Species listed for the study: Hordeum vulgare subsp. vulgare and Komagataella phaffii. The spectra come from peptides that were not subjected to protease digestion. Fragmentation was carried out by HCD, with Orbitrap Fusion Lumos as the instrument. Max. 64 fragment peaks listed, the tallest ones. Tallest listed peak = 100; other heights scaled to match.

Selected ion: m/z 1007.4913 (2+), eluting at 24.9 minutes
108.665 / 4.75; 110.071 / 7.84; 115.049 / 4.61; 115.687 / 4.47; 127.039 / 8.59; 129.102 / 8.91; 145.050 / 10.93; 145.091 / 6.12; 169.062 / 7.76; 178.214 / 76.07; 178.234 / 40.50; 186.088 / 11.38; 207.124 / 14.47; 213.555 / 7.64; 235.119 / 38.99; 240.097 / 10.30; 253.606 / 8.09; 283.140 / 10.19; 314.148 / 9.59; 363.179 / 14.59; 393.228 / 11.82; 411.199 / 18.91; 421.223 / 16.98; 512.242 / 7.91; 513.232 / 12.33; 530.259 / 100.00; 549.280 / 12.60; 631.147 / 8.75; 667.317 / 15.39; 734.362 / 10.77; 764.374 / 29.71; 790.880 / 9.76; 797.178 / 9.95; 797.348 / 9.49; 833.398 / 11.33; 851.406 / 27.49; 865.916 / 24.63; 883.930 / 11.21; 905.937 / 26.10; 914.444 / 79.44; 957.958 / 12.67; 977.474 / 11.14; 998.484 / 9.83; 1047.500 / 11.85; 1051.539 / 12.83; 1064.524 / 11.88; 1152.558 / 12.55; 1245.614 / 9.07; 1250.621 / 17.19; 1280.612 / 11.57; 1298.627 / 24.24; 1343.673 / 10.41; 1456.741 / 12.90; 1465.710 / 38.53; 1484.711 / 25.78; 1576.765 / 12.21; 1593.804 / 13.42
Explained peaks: y5 at 530.259; y6 +H at 667.317; y7 +P at 764.374; y8 +S at 851.406; y11 +TTV at 1152.558; y12 +Q at 1280.612; y14 +GQ at 1465.710; y16(2+) +HQ at 865.916; y17(2+) +P at 914.444; y18(2+) +S at 957.958; b4 at 421.223; b5 +Q at 549.280; b7 +GQ at 734.362; b10 +QTT at 1064.524; b12 +VS at 1250.621; b14 +PH at 1484.711; b17(2+) +PGQ at 883.930; y5-18 at 512.242; y5-17 at 513.232; y8-18 at 833.398; y15-17 at 1576.765; y17-17(2+) at 905.937; b10-17 at 1047.500; a4 at 393.228; a14 at 1456.741; precursor-18(2+) at 998.484; QG internal at 186.088; PH-28 internal at 207.124; PH internal at 235.119; PGQ internal at 283.140; QGQ internal at 314.148; PHQ internal at 363.179; PGQQ internal at 411.199; imm H at 110.071
Sequence: VSPHQGQQTTVSPHPGQQT
Posterior probability: 0.99
PTMs: none; Chemical formula: C84H132N28O30; Theoretical neutral mass: 2012.9664 Da; Mass error: +0.8 ppm; Matched intensity: 69%; Backbone bonds with an ion: 13 of 18